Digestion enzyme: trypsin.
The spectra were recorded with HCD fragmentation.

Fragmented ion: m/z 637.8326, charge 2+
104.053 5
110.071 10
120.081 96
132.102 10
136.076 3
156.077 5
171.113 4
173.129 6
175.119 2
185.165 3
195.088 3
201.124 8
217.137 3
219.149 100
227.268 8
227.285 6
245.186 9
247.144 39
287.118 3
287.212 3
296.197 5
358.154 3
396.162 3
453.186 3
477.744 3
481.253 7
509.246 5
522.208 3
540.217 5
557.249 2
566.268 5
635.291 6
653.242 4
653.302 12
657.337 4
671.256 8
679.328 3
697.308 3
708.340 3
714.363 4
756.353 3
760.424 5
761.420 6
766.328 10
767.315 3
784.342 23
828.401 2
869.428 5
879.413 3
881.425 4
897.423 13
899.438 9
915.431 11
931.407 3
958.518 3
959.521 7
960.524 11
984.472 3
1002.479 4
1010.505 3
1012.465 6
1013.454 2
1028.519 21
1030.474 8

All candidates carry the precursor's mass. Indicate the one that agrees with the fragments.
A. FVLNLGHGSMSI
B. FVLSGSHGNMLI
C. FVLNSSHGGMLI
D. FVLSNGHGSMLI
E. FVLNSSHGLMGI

FVLSNGHGSMLI, listed as D. Ion matches (b and y): 4 for A, 8 for B, 8 for C, 10 for D and 5 for E.

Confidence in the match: confident
Peaks accounted for:
  132.102 y1
  245.186 y2
  657.337 y6
  714.363 y7
  828.401 y8
  915.431 y9
  1028.519 y10
  247.144 b2
  899.438 b9
  1030.474 b10
  897.423 y9-18
  1010.505 y10-18
  881.425 b9-18
  1012.465 b10-18
  1013.454 b10-17
  219.149 a2
  1002.479 a10
  173.129 int LS-28
  195.088 int GH
  201.124 int LS
  396.162 int SNGH
  104.053 immonium M
  110.071 immonium H
  120.081 immonium F